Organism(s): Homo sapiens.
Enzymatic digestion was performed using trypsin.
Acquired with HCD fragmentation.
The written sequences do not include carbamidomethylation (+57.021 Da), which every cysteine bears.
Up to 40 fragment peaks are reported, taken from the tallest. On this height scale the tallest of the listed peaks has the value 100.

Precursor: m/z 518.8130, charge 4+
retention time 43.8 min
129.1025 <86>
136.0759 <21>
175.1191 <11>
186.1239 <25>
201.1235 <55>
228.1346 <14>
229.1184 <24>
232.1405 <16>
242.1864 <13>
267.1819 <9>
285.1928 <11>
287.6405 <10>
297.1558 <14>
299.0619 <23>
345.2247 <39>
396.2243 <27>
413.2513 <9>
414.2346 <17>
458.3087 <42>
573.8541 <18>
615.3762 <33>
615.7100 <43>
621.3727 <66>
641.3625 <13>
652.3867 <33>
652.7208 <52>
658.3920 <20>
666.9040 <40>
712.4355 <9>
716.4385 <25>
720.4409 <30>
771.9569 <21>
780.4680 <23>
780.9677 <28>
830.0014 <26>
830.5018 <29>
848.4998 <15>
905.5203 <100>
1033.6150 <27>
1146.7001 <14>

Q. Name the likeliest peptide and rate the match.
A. VEGKVQVSVLKGQVYILGR
Estimated confidence: 99%

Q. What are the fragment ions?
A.
  175.12 y1+
  232.14 y2+
  345.22 y3+
  458.31 y4+
  621.37 y5+
  720.44 y6+
  848.50 y7+
  905.52 y8+
  1033.62 y9+
  1146.70 y10+
  573.85 y10++
  666.90 y12++
  716.44 y13++
  780.47 y14++
  830.00 y15++
  615.38 y17+++
  658.39 y18+++
  229.12 b2+
  414.23 b4+
  641.36 b6+
  771.96 y14-NH3++
  396.22 b4-H2O+
  201.12 a2+
  186.12 internal GK
  228.13 internal VQ
  242.19 internal LK
  285.19 internal GKV
  413.25 internal GKVQ
  136.08 imm. Y
  615.71 y17+++ 13C
  780.97 y14++ 13C
  830.50 y15++ 13C